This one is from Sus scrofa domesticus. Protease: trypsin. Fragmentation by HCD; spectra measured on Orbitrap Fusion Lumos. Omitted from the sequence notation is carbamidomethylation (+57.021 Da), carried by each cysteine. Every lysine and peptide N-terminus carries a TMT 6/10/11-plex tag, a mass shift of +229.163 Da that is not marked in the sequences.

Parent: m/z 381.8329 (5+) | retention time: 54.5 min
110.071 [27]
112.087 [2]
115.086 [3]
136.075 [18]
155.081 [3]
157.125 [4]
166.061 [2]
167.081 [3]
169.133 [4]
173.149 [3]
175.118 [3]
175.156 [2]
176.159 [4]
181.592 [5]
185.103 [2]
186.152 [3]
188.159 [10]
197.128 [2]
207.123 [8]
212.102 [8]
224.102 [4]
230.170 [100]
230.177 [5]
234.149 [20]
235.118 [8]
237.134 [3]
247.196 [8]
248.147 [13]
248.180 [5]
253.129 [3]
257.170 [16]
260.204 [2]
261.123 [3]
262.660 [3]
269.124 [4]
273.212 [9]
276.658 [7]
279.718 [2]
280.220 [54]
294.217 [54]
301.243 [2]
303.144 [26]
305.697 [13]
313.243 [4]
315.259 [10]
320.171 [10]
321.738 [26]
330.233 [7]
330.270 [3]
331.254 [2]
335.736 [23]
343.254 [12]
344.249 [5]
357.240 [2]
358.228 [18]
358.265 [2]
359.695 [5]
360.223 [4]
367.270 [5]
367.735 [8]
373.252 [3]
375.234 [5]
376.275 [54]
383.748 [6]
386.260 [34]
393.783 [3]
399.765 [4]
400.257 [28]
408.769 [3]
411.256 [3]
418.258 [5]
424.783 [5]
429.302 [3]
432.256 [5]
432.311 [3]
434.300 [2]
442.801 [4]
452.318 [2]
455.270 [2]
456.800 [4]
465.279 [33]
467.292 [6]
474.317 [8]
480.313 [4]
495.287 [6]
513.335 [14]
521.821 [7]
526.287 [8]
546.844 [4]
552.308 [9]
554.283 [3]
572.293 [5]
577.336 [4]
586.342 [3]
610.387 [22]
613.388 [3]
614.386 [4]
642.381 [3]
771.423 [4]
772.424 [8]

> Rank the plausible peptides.
KM(ox)EIYRPHK
Reliability: 99%

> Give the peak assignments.
110.071 [H immonium] | 112.087 [R-NH3 immonium] | 136.075 [Y immonium] | 230.170 [intact tag] | 257.170 [y2²⁺] | 294.217 [b1²⁺] | 305.697 [y3²⁺] | 358.265 [y1-H2O] | 367.735 [b2²⁺] | 375.234 [y4-NH3²⁺] | 376.275 [y1] | 383.748 [y4²⁺] | 432.256 [b3²⁺] | 465.279 [y5²⁺] | 513.335 [y2] | 521.821 [y6²⁺] | 554.283 [int. YRPH] | 577.336 [y7-H2O²⁺] | 586.342 [y7²⁺] | 610.387 [y3]

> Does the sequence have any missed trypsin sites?
1 found, after K1.